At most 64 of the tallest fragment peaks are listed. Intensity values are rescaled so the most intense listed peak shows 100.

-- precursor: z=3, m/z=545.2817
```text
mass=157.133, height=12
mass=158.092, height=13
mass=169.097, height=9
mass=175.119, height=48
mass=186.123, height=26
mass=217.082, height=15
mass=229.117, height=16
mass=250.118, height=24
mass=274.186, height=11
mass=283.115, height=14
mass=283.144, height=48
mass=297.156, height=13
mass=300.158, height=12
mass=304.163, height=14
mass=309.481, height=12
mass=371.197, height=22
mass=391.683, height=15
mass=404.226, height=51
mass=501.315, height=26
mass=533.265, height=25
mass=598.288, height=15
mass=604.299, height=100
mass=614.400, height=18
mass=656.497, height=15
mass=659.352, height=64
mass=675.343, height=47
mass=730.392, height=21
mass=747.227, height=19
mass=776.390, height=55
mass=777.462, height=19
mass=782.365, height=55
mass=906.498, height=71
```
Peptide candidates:
1) [Carbamidomethyl]-KGTPFAAQTAAESAAR (confidence 55%)
2) K[Carbamidomethyl]GTPFAAQTAAESAAR (confidence 15%)
The site of the modification is ambiguous.
Neutral mass: 1632.823 Da
Identified fragments (best match):
ion	m/z
y1-NH3	158.09
y1	175.12
b1	186.12
int(ES)	217.08
y4	404.23
y5	533.27
y6	604.30
b6	659.35
y7	675.34
b7	730.39
y8	776.39

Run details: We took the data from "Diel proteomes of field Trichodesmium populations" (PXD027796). Sample conditions: organism: Trichodesmium; material: colonies of mixed morphology; setting: open ocean surface, subtropical Atlantic; extract: SDS protein extract, tryptic digest. Proteolytic enzyme: trypsin. Which instrument? Q Exactive HF.